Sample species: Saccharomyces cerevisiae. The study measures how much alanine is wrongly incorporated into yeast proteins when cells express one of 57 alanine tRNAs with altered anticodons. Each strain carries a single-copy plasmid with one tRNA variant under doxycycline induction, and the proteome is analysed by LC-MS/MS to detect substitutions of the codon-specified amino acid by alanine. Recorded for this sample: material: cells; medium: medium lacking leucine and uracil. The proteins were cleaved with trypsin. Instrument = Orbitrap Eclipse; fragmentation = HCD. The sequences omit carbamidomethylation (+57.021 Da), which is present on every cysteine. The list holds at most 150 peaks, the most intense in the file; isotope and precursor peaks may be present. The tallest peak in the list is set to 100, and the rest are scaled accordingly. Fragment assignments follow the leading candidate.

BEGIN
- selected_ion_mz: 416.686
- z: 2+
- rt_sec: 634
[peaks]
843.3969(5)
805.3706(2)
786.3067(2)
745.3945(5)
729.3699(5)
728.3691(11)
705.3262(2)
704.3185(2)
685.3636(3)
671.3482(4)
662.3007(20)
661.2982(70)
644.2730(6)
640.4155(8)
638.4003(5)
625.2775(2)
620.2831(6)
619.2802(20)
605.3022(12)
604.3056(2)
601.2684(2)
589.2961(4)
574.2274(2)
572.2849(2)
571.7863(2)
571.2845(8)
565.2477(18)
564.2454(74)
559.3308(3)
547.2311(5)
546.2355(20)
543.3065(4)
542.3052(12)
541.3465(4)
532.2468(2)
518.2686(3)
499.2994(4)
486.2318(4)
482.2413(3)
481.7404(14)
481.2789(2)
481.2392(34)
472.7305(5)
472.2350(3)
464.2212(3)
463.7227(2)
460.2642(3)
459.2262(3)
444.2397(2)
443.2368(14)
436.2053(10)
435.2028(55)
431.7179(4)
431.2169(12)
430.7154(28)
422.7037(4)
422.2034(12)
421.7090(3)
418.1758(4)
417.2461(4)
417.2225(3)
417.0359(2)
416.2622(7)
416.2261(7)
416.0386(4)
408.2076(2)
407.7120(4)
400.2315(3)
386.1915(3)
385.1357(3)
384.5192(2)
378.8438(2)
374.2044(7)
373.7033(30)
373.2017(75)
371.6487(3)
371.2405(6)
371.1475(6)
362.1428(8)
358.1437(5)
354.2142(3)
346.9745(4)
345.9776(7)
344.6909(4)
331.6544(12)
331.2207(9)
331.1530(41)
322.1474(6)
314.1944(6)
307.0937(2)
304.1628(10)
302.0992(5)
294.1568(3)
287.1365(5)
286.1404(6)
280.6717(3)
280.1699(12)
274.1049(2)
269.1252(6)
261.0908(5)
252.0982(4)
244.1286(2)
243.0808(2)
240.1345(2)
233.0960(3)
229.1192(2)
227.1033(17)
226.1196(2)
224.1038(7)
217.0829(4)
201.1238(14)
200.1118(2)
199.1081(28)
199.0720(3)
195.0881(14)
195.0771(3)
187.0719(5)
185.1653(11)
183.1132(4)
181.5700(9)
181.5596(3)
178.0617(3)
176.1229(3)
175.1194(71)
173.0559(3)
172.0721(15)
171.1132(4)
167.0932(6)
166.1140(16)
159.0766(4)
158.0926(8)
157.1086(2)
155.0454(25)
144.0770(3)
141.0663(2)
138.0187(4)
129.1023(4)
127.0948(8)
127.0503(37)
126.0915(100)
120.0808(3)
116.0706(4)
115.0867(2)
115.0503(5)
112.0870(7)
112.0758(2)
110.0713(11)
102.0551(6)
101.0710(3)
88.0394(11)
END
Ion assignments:
175.1194  y1
304.1628  y2
435.2028  y3
564.2454  y4
661.2982  y5
331.1530  y5++
172.0721  b2
269.1252  b3
157.1086  y1-H2O
158.0926  y1-NH3
287.1365  y2-NH3
546.2355  y4-H2O
644.2730  y5-NH3
322.1474  y5-H2O++
155.0454  b2-NH3
252.0982  b3-NH3
144.0770  a2
358.1437  internal PEM
102.0551  E immonium
112.0870  R-NH3 immonium
176.1229  y1 iso1
331.6544  y5++ iso1
436.2053  y3 iso1
565.2477  y4 iso1
662.3007  y5 iso1
Sequence: GNPEMER
Reliability: 0.98
Other possibilities: none close
Formula: C32H53N11O13S
Calculated mass: 831.3545 Da
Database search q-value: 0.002
From protein: Phosphoribosylformylglycinamidine synthase (ADE6, P38972)
Protein's organism: Saccharomyces cerevisiae
Precursor neutral mass: 831.357 Da